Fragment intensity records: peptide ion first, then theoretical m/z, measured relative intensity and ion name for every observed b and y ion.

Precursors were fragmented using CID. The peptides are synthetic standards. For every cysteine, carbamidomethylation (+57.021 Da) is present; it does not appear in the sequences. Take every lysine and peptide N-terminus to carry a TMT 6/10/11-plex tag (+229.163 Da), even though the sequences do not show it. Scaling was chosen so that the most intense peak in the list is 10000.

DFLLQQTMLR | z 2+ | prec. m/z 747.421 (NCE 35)
288.203   526 y2
345.197   6528 b1
419.243   842 y3
492.266   6738 b2
501.792   211 y8^2+
520.291   1685 y4
575.326   316 y9^2+
605.350   8525 b3
648.350   2737 y5
718.434   10000 b4
776.408   4946 y6
846.492   5791 b5
889.492   6421 y7
974.551   2842 b6
1002.576   5581 y8
1075.599   3052 b7
1149.645   9263 y9
1206.639   2316 b8
1319.723   2947 b9

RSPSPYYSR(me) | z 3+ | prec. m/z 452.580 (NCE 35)
138.587   100 y2^2+
189.135   4600 y1
193.639   2800 b1^2+
220.119   200 y3^2+
237.155   1700 b2^2+
276.167   1200 y2
285.682   900 b3^2+
301.650   900 y4^2+
329.198   3601 b4^2+
350.177   6499 y5^2+
377.724   1300 b5^2+
386.271   1700 b1
393.693   1801 y6^2+
439.230   8398 y3
459.256   2100 b6^2+
473.303   600 b2
485.735   400 y8^2+
540.787   5400 b7^2+
570.356   3000 b3
584.303   6099 b8^2+
602.293   7100 y4
657.388   700 b4
699.346   10000 y5
786.378   600 y6
883.431   2200 y7
917.504   300 b6
970.463   300 y8

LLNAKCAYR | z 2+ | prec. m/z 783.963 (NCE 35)
285.129   400 y4^2+
338.182   1200 y2
343.254   7500 b1
409.219   1200 y3
456.338   5898 b2
463.758   200 y5^2+
499.276   1000 y6^2+
499.842   1500 b5^2+
556.298   1700 y7^2+
569.250   3101 y4
570.381   5098 b3
579.857   2000 b6^2+
612.840   4800 y8^2+
615.376   4399 b7^2+
641.418   3101 b4
696.907   7798 b8^2+
926.508   2800 y5
997.545   4099 y6
998.676   4600 b5
1111.588   8501 y7
1158.707   800 b6
1224.672   10000 y8
1229.744   1100 b7
1392.807   7598 b8

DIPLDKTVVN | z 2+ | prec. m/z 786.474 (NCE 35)
345.197   3899 b1
458.281   3701 b2
555.334   300 b3
557.837   200 y8^2+
570.855   900 b6^2+
614.379   300 y9^2+
621.379   2100 b7^2+
668.418   500 b4
670.913   4600 b8^2+
720.447   10000 b9^2+
789.503   200 y5
904.530   200 y6
1017.614   200 y7
1114.667   2800 y8
1227.751   700 y9

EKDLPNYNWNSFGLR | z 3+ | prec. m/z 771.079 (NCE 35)
345.224   300 y3
359.213   400 b1
416.252   10000 b3^2+
472.794   2400 b4^2+
492.293   200 y4
521.321   200 b5^2+
578.342   1500 b6^2+
579.325   600 y5
659.874   700 b7^2+
684.328   500 y11^2+
693.368   800 y6
716.895   1200 b8^2+
740.870   100 y12^2+
809.935   300 b9^2+
831.498   900 b3
866.957   600 b10^2+
879.447   800 y7
910.473   200 b11^2+
944.582   900 b4
977.013   300 y14^2+
993.490   800 y8
1012.518   600 b13^2+
1041.635   300 b5
1069.060   500 b14^2+
1155.677   100 b6
1156.553   500 y9
1270.596   200 y10
1367.649   1100 y11
1480.733   1400 y12